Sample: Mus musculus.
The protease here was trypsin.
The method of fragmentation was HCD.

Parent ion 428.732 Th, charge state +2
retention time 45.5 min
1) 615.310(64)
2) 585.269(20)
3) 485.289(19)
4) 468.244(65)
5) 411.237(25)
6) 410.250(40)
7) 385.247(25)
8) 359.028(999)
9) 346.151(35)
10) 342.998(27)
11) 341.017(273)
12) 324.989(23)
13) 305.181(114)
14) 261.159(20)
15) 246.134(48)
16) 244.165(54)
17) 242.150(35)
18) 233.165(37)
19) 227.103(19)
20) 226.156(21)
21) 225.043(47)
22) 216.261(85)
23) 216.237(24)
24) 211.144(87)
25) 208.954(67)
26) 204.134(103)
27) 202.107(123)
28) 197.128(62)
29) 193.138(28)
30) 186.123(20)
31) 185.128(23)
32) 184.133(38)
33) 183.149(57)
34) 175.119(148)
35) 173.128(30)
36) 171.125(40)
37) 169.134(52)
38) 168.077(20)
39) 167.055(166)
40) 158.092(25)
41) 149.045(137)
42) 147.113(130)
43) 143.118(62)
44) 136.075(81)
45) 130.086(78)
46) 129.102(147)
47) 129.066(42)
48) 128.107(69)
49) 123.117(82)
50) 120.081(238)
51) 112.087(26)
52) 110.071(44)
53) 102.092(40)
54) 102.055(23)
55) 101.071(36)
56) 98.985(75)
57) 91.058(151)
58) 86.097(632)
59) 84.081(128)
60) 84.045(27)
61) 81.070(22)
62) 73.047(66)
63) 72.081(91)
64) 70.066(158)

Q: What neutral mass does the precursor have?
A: (m/z − 1.00728) × 2 = 855.449 Da.

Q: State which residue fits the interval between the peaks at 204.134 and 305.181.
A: The match is threonine (T): gap 101.047, residue mass 101.048.

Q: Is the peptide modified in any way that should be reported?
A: No.

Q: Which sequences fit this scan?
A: AGLFYTGK, probability 0.99

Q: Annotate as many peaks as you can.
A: 147.113 (y1) | 204.134 (y2) | 305.181 (y3) | 468.244 (y4) | 615.310 (y5) | 129.066 (b2) | 242.150 (b3) | 129.102 (y1-H2O) | 130.086 (y1-NH3) | 186.123 (y2-H2O) | 101.071 (a2) | 84.081 (immonium K-NH3) | 86.097 (immonium L/I) | 120.081 (immonium F) | 136.075 (immonium Y)

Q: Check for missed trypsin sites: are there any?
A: No missed sites.

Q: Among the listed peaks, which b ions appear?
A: b2 and b3.

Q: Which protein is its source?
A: Baculoviral IAP repeat-containing protein 1a (Naip1, Q9QWK5), residues 302 to 309 (shared; other genes: 2).

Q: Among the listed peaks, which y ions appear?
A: y1, y2, y3, y4 and y5.